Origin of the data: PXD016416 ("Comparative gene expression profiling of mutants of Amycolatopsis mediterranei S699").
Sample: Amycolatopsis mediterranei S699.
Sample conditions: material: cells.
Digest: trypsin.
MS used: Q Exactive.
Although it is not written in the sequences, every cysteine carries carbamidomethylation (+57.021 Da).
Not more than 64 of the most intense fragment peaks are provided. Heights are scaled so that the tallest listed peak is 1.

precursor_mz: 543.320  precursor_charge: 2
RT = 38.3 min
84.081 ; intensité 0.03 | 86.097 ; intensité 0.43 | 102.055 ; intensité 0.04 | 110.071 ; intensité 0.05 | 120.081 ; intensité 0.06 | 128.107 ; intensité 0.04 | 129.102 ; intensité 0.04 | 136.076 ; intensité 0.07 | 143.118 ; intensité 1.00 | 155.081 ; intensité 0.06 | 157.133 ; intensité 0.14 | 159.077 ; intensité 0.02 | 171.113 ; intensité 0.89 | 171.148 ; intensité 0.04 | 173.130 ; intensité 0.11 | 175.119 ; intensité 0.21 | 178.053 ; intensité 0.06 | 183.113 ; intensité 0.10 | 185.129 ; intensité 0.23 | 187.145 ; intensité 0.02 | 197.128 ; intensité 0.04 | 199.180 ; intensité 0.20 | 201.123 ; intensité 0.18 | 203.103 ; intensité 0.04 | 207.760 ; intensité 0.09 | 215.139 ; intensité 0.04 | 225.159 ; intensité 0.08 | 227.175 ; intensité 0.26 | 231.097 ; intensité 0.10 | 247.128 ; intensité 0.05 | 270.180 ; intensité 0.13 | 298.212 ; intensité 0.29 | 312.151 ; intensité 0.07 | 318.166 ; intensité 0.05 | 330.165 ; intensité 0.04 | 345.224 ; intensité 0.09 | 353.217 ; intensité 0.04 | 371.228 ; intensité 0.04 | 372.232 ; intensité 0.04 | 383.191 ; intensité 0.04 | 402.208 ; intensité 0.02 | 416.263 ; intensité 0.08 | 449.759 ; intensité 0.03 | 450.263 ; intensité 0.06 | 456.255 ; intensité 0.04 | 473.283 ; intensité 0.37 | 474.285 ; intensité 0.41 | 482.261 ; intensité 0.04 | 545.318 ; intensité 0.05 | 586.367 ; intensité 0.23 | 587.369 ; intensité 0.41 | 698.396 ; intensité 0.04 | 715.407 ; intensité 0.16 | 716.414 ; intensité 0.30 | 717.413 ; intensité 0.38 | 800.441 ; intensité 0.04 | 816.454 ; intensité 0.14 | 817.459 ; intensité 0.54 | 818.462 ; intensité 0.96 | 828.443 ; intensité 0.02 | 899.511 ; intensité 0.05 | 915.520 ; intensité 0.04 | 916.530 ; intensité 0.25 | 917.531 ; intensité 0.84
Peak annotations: 175.12 (y1 +R), 345.22 (y3 +GL), 416.26 (y4 +A), 473.28 (y5 +G), 586.37 (y6 +I), 715.41 (y7 +E), 816.45 (y8 +T), 915.52 (y9 +V), 171.11 (b2 +AV), 270.18 (b3 +V), 371.23 (b4 +T), 456.26 (y5-NH3), 353.22 (b4-H2O), 482.26 (b5-H2O), 143.12 (a2), 330.17 (internal VTE), 86.10 (Imm-L/I), 102.06 (Imm-E)
Proposed peptides:
#1 AVVTEIGAGLR - high, 99%
PTMs: none
Observed mass: 1084.625 Da
Residues the ladder does not order: A1-V2, G9-L10